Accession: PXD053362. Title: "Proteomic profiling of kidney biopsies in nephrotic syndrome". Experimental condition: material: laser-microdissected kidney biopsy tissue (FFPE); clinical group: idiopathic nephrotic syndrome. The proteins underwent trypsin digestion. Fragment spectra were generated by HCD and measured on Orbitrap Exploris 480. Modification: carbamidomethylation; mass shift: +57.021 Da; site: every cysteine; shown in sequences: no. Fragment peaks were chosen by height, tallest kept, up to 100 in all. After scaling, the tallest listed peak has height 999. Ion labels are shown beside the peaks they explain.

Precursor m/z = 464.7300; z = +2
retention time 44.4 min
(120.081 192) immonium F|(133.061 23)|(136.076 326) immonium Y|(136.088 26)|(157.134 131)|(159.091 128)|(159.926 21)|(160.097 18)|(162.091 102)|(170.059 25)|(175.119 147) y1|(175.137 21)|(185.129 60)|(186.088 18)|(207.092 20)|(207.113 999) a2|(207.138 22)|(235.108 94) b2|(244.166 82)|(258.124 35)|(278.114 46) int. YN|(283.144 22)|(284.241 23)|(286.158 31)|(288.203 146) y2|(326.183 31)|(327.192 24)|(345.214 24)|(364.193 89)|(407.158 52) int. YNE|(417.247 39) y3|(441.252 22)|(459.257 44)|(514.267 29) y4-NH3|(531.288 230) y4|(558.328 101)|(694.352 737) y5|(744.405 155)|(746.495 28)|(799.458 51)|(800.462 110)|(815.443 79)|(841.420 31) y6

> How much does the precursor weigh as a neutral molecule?
927.445 Da, calculated as (m/z − 1.00728) × 2.

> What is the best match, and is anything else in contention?
SFYNELR (confidence 99%)

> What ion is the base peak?
The ion a2 accounts for m/z 207.113: the first 2 residues (SF), charge 1+, minus CO.

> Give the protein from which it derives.
Actin, aortic smooth muscle (ACTA2, P62736), residues 91 to 97 (shared; other genes: 1).